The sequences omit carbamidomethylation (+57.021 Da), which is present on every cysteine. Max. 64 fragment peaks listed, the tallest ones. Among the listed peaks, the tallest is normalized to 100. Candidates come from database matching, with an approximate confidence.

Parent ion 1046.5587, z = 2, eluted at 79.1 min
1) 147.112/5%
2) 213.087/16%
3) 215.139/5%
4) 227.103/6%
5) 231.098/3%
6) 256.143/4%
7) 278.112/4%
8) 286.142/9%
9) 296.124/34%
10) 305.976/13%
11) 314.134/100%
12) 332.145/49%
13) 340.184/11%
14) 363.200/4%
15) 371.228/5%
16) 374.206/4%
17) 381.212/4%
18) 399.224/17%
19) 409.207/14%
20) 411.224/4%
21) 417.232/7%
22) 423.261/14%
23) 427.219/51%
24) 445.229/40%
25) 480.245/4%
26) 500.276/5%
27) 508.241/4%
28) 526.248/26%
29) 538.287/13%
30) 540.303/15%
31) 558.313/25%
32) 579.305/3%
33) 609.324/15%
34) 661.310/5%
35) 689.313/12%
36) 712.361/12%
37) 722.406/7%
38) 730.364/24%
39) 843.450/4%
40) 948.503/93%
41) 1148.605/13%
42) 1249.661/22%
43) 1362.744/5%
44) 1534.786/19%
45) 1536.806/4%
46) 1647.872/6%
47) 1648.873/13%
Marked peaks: y1 +K (147.112) | y3 +YI (423.261) | y4 +D (538.287) | y5 +A (609.324) | y6 +L (722.406) | y8 +PE (948.503) | y10 +SI (1148.605) | y11 +T (1249.661) | y12 +I (1362.744) | y14 +GD (1534.786) | y15 +L (1647.872) | b2 +[Acetyl]-TS (231.098) | b3 +T (332.145) | b4 +I (445.229) | b5 +L (558.313) | b7 +GD (730.364) | b8 +I (843.450) | b2-H2O (213.087) | b3-H2O (314.134) | b4-H2O (427.219) | b5-H2O (540.303) | b7-H2O (712.361) | b15-H2O (1536.806) | a4 (417.232) | internal-TI (215.139) | internal-PE (227.103) | internal-LGD (286.142) | internal-IPE (340.184) | internal-ILGD (399.224) | internal-PELA (411.224) | internal-PELAD (526.248) | internal-PELADY (689.313)
What it could be: {"[Acetyl]-TSTILGDITSIPELADYIK": "90%"}
PTMs: acetylation on the N-terminus | Precursor error: +2.0 ppm | Bond coverage: 13 of 18 | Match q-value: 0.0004 | From protein: Fermitin family homolog 2 (FERMT2, Q96AC1) | Residues: 362-380 | Organism: Homo sapiens | Residues the ladder does not order: T1-S2, G6-D7, S10-I11, P12-E13, Y17-I18

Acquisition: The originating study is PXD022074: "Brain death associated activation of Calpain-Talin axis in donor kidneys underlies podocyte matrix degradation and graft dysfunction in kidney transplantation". Sample from Homo sapiens. The peptides result from digestion with trypsin. These spectra were measured on Q Exactive HF.